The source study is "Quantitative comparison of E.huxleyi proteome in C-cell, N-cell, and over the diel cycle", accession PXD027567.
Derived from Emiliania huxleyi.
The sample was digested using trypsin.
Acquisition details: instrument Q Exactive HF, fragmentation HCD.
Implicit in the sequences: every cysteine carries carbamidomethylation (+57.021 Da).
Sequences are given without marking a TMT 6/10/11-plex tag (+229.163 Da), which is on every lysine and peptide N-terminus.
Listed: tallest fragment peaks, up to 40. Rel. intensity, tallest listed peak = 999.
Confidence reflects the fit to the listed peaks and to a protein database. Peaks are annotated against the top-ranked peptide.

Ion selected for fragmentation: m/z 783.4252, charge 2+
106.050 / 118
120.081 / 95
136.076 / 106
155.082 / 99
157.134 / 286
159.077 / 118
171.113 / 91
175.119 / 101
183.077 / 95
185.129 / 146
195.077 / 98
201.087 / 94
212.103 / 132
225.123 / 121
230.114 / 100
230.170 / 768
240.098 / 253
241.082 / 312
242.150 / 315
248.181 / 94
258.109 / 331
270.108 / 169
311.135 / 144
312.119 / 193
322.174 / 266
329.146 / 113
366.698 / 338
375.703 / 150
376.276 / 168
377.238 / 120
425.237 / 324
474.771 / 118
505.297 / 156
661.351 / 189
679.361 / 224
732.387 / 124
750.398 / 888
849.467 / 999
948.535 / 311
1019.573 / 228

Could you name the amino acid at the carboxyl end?
Serine, i.e. S.

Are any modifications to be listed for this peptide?
No, none.

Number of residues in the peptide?
13 amino acid residues.

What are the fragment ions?
y1 = 106.050; b1 = 377.238; b2 = 505.297; b4 = 679.361; b5 = 750.398; b6 = 849.467; b7 = 948.535; b8 = 1019.573; y2-H2O = 159.077; b4-H2O = 661.351; b5-H2O = 732.387; int. QEA-H2O = 311.135; int. QEA = 329.146; imm. F = 120.081; cleaved tag = 230.170

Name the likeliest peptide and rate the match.
FQSSAVVALQEAS, high, 99%

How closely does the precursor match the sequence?
Using the theoretical m/z of 783.4223, one obtains an error of +3.7 ppm.

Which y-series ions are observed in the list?
y1.

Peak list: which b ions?
b1, b2, b4, b5, b6, b7 and b8.